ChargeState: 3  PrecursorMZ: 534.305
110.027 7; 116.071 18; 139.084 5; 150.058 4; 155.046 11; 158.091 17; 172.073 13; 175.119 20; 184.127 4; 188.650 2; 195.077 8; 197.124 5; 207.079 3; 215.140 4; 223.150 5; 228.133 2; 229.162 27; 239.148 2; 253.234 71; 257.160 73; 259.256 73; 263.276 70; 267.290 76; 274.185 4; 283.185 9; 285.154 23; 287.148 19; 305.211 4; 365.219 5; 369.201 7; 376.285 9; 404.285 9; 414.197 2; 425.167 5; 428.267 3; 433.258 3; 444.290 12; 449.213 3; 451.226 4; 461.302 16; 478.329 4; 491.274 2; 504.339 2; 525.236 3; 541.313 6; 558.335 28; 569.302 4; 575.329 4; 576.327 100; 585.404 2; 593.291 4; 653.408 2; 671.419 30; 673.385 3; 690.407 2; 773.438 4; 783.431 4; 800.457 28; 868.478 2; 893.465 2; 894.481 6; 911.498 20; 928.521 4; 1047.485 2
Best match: [TMTpro]-VGDPQELNGIVR (firm)
PTMs: a TMTpro tag on the N-terminus | Theoretical neutral mass: 1599.8905 Da | Explained intensity: 46% | Backbone bonds with an ion: 10 of 11 | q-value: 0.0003 | Measured neutral mass: 1599.893 Da
Fragment ions: 158.091 is y1-NH3+, 172.073 is NG internal, 175.119 is y1+, 228.133 is LN internal, 257.160 is y2-NH3+, 274.185 is y2+, 285.154 is LNG internal, 376.285 is a1+, 404.285 is b1+, 414.197 is ELNG internal, 444.290 is y4+, 461.302 is b2+, 541.313 is y5-NH3+, 558.335 is y5+, 576.327 is b3+, 671.419 is y6+, 673.385 is b4+, 783.431 is b5-H2O+, 800.457 is y7+, 911.498 is y8-NH3+, 928.521 is y8+

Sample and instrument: The analysed material came from Cricetulus griseus. Recorded for this sample: run type: fraction series; strain: CHO-K1 GS; material: cells; extract: tryptic peptides, high pH reversed-phase fraction; fraction: fraction 2. The enzyme used for digestion was trypsin. Spectra were acquired on timsTOF Pro.